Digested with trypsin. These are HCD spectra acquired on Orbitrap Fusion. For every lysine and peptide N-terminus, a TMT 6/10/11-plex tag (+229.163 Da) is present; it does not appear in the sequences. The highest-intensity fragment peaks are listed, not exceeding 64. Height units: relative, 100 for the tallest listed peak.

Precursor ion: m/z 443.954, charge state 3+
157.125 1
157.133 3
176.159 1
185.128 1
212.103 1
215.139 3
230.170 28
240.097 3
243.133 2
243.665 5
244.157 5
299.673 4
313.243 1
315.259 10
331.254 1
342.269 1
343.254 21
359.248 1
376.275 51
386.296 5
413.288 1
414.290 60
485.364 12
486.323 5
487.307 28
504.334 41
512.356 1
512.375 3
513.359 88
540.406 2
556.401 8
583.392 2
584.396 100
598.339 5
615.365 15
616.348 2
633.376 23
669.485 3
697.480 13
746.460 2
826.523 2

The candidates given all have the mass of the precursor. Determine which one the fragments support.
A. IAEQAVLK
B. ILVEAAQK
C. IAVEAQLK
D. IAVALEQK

(D)
The b and y ions that match come to 3 for A, 4 for B, 4 for C and 10 for D.

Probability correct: 0.99
Assignments:
ion	m/z
y1	376.275
y2	504.334
y3	633.376
y4	746.460
b1	343.254
b2	414.290
b3	513.359
b4	584.396
b5	697.480
b6	826.523
y1-NH3	359.248
y2-H2O	486.323
y2-NH3	487.307
y2-NH3++	244.157
y3-H2O	615.365
y3-NH3	616.348
a1	315.259
a2	386.296
a3	485.364
a4	556.401
a5	669.485
int. AL-CO	157.133
int. AL	185.128
int. LE-CO	215.139
int. LE	243.133
intact tag	230.170